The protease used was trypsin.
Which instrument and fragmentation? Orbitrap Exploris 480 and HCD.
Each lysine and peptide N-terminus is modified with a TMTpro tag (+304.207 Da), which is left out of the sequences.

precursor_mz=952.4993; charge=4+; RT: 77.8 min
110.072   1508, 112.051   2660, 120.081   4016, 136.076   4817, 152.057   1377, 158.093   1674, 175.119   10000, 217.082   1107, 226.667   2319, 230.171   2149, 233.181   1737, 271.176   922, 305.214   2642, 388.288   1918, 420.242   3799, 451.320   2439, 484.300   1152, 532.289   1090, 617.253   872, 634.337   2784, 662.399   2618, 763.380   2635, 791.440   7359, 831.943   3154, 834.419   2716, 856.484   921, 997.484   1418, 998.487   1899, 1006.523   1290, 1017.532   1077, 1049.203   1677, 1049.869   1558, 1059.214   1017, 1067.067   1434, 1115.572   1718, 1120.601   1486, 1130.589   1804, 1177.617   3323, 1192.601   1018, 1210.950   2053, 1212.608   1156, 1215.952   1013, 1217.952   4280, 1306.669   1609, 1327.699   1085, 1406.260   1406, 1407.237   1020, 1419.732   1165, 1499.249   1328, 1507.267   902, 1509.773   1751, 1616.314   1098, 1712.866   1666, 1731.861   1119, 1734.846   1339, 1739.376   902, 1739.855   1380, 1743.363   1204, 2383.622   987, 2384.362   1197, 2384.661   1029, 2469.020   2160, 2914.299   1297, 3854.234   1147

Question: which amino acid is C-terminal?
Residue: arginine (R).

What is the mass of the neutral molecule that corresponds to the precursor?
(m/z − 1.00728) × 4 = 3805.968 Da.

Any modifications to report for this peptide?
No reportable modification.

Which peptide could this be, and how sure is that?
DVDEAYMNKVELESRLEGLTDEINFLR, confident, 99%

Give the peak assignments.
y1 = 175.119, y6 = 791.440, Imm-Y = 136.076, Imm-F = 120.081, b1 = 420.242, y10 = 1177.617, y14^2+ = 831.943, b3 = 634.337, b5 = 834.419, tag ion = 305.214, b4 = 763.380, y5 = 662.399, b22^3+ = 1049.203, y1-17 = 158.093, y11 = 1306.669, y9 = 1120.601, y18^2+ = 1067.067, b6 = 997.484, int ES = 217.082, y4-17 = 532.289, y17^2+ = 1017.532, y2-17 = 271.176